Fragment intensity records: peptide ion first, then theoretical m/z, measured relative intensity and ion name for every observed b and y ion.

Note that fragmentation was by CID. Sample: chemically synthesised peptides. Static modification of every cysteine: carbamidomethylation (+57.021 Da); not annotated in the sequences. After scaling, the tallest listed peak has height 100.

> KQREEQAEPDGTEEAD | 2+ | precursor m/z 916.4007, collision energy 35
257.161 1 b(2)
334.124 1 y(3)
413.262 1 b(3)
463.167 1 y(4)
500.246 4 b(8)++
542.305 2 b(4)
548.773 1 b(9)++
564.215 1 y(5)
606.286 4 b(10)++
621.236 6 y(6)
634.797 1 b(11)++
671.347 9 b(5)
685.321 3 b(12)++
736.263 1 y(7)
749.842 10 b(13)++
799.406 9 b(6)
814.363 21 b(14)++
833.316 69 y(8)
849.882 35 b(15)++
852.353 3 y(15)++
870.443 16 b(7)
962.359 4 y(9)
999.485 100 b(8)
1033.396 2 y(10)
1096.538 2 b(9)
1161.454 2 y(11)
1211.565 45 b(10)
1268.587 2 b(11)
1290.497 1 y(12)
1369.634 2 b(12)
1419.539 1 y(13)
1498.677 1 b(13)
1575.641 2 y(14)
1627.719 1 b(14)
1698.757 1 b(15)
1703.699 1 y(15)

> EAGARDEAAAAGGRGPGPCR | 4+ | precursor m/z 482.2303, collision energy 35
168.078 1 y(2)++
175.119 1 y(1)
201.087 1 b(2)
216.605 1 y(3)++
243.127 1 b(5)++
245.116 1 y(4)++
258.108 1 b(3)
267.138 1 y(7)+++
286.145 1 y(8)+++
293.642 1 y(5)++
300.640 1 b(6)++
305.152 1 y(9)+++
322.153 1 y(6)++
328.831 7 y(10)+++
329.146 7 b(4)
335.150 1 y(2)
352.510 17 y(11)+++
365.162 1 b(7)++
376.189 7 y(12)+++
400.203 2 y(7)++
428.541 11 b(14)+++
428.714 11 y(8)++
432.202 1 y(3)
436.199 2 b(9)++
447.548 1 b(15)+++
457.225 100 y(9)++
471.717 4 b(10)++
485.247 1 b(5)
489.224 1 y(4)
492.743 32 y(10)++
507.236 6 b(11)++
528.262 18 y(11)++
531.257 1 b(18)+++
533.259 1 y(16)+++
535.747 1 b(12)++
556.938 1 y(17)+++
563.780 7 y(12)++
564.257 7 b(13)++
575.945 4 y(18)+++
586.277 1 y(5)
599.299 1 y(13)++
599.624 1 y(19)+++
600.274 1 b(6)
642.308 1 b(14)++
643.298 1 y(6)
663.820 1 y(14)++
719.345 1 b(16)++
721.334 1 y(15)++
729.316 1 b(7)
796.382 1 b(18)++
799.384 1 y(16)++
799.399 1 y(7)
800.353 1 b(8)
856.421 1 y(8)
871.390 1 b(9)
876.398 1 b(19)++
942.428 1 b(10)

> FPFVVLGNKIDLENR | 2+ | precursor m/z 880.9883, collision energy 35
245.128 1 b(2)
289.162 9 y(2)
392.197 7 b(3)
418.204 3 y(3)
444.251 2 y(7)++
491.265 11 b(4)
501.272 1 y(8)++
529.783 1 y(9)++
531.289 40 y(4)
558.334 1 b(10)++
586.325 3 y(10)++
590.334 11 b(5)
635.859 7 y(11)++
646.315 18 y(5)
685.394 12 y(12)++
703.418 13 b(6)
736.911 1 b(13)++
759.400 37 y(6)
760.439 9 b(7)
807.454 25 y(14)++
874.482 1 b(8)
887.495 7 y(7)
1001.537 20 y(8)
1002.577 12 b(9)
1058.559 100 y(9)
1115.661 8 b(10)
1171.643 68 y(10)
1230.688 28 b(11)
1270.711 39 y(11)
1343.772 4 b(12)
1369.780 9 y(12)
1472.815 10 b(13)
1516.848 7 y(13)
1586.858 2 b(14)
1613.901 1 y(14)

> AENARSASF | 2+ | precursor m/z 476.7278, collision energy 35
166.086 44 y(1)
201.087 36 b(2)
253.118 78 y(2)
315.130 7 b(3)
315.154 7 b(6)++
319.666 1 y(6)++
324.155 3 y(3)
350.672 4 b(7)++
376.688 22 y(7)++
386.167 11 b(4)
394.188 34 b(8)++
411.187 11 y(4)
441.209 8 y(8)++
542.268 25 b(5)
567.289 19 y(5)
629.300 9 b(6)
638.326 17 y(6)
700.337 100 b(7)
752.369 97 y(7)
787.369 82 b(8)
881.411 1 y(8)